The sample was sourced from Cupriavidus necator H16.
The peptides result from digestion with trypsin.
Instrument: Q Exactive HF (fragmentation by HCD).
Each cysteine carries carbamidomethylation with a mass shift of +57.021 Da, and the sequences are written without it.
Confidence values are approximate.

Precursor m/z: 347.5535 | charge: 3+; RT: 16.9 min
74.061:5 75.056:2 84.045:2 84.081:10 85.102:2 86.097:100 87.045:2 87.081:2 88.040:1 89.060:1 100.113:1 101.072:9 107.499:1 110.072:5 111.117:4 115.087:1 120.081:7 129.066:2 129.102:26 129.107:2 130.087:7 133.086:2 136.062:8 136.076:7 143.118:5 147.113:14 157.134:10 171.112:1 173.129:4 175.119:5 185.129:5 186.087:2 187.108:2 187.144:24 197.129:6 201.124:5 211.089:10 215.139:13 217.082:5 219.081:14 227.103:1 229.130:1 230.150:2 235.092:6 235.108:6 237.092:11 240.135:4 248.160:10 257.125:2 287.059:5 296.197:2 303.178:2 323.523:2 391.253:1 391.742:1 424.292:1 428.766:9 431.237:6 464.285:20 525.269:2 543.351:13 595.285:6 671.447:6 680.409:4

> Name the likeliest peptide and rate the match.
IAGQKPVVTK, probability 99%

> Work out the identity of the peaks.
L/I immonium	86.097
y1-H2O	129.102
y9(2+)	464.285
y1	147.113
y4-NH3(2+)	215.139
y5	543.351
a2	157.134
y2	248.160
K-NH3 immonium	84.081
y8(2+)	428.766
Q immonium	101.072
y1-NH3	130.087
y6	671.447
int PV	197.129
y1(2+)	74.061
b2	185.129
int VT	201.124
int VT-CO	173.129
int AG	129.066
int GQ	186.087
int PVV	296.197
int AGQ	257.125
y2-H2O	230.150
Q-NH3 immonium	84.045
y7-H2O(2+)	391.253
int KPVV	424.292
y7-NH3(2+)	391.742

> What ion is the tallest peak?
At m/z 86.097: L/I immonium, corresponding to the immonium ion of leucine or isoleucine.

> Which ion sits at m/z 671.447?
m/z 671.447 corresponds to y6, i.e. the last 6 residues (KPVVTK), charge 1+.

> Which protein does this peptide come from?
Large ribosomal subunit protein uL5 (rplE, Q0K631), residues 61 to 70.

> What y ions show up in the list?
y1, y2, y5, y6, y8 and y9.